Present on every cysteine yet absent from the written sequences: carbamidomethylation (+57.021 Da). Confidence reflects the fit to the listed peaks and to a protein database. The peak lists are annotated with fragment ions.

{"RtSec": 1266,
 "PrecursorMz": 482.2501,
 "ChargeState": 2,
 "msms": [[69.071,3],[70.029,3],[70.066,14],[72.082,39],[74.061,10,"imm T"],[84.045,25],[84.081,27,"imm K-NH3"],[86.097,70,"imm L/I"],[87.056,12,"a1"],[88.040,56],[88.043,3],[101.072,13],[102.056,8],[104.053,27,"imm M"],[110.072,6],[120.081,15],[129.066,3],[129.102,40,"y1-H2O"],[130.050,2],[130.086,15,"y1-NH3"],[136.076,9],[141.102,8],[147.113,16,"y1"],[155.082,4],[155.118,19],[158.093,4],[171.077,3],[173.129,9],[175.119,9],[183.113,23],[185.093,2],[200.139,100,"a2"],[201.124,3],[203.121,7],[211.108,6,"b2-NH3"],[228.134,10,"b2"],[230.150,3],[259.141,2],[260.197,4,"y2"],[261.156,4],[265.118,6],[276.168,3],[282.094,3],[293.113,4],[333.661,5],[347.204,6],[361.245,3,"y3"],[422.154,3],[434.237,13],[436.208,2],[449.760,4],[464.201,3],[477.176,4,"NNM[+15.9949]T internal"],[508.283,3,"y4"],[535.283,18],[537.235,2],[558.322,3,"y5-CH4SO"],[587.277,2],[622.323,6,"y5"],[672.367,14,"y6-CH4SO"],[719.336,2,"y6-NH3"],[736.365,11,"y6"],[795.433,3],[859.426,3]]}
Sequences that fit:
* NINNM[+15.9949]TIK (99%)
Mods: oxidation on M5
Formula: C39H70N12O14S
Intensity explained: 50%
Backbone bonds with an ion: 6 of 7
Protein's organism: Sparus aurata

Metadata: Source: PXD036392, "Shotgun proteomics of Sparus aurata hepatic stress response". The sample material stems from Sparus aurata. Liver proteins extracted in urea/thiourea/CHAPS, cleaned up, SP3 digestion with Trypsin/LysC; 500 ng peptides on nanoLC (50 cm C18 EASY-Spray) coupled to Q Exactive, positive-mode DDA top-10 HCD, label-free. Proteins were cut into peptides with trypsin. The peptides were measured on Q Exactive.